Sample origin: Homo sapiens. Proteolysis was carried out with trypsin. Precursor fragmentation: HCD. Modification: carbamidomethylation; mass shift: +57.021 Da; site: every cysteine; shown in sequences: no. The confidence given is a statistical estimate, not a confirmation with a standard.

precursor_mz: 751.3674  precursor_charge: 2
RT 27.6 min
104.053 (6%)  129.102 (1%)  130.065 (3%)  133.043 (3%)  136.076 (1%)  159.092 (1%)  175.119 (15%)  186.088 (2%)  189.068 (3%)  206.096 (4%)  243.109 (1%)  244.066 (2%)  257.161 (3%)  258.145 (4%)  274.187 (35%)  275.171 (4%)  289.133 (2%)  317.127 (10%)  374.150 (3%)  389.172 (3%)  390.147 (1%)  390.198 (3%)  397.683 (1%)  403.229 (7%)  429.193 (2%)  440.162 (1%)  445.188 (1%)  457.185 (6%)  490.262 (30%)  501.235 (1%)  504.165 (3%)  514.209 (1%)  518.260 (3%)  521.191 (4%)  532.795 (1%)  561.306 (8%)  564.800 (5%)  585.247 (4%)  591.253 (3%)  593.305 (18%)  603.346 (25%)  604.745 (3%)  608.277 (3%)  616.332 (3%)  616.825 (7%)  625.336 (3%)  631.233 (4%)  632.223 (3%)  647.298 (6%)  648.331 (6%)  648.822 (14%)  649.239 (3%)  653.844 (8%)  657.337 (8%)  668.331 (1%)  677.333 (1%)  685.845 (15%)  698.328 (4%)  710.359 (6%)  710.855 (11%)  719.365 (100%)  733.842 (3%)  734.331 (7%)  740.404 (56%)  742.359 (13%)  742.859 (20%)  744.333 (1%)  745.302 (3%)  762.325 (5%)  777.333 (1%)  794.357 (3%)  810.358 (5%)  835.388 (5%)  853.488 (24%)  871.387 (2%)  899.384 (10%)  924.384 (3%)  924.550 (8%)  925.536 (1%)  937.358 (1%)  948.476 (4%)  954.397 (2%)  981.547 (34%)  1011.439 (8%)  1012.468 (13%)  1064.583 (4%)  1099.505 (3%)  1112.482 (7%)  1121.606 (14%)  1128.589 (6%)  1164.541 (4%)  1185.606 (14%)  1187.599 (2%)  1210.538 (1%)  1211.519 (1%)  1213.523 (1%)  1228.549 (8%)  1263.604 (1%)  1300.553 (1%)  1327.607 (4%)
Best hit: MGQGM[Oxidation]GAIHLSEVR
Probability: 0.99
Elemental formula: C61H104N20O20S2
Theoretical neutral mass: 1500.7177 Da
Bonds covered: 12 of 13
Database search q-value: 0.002
Precursor neutral mass: 1500.720 Da
Order taken from the database: G6-A7
Interpreted peaks: 104.053: Imm-M; 175.119: y1; 186.088: GQ internal; 189.068: b2; 243.109: GQG internal; 257.161: y2-NH3; 274.187: y2; 289.133: a3; 317.127: b3; 374.150: b4; 403.229: y3; 457.185: b5-CH4SO; 490.262: y4; 504.165: b5-NH3; 514.209: b6-CH4SO; 521.191: b5; 532.795: y10-CH4SO++; 561.306: y11-CH4SO++; 564.800: y10++; 585.247: b7-CH4SO; 593.305: y11++; 603.346: y5; 625.336: y12-CH4SO++; 631.233: b7-H2O; 632.223: b7-NH3; 648.331: y12-H2O++; 648.822: y12-NH3++; 649.239: b7; 653.844: y13-CH4SO++; 657.337: y12++; 677.333: y13-NH3++; 685.845: y13++; 698.328: b8-CH4SO; 719.365: p-CH4SO++; 734.331: a8; 740.404: y6; 742.359: p-H2O++; 742.859: p-NH3++; 745.302: b8-NH3; 762.325: b8; 835.388: b9-CH4SO; 853.488: y7; 871.387: a9; 899.384: b9; 948.476: b10-CH4SO; 981.547: y9; 1012.468: b10; 1064.583: y10-CH4SO; 1099.505: b11; 1121.606: y11-CH4SO; 1128.589: y10; 1164.541: b12-CH4SO; 1185.606: y11; 1210.538: b12-H2O; 1211.519: b12-NH3; 1228.549: b12; 1327.607: b13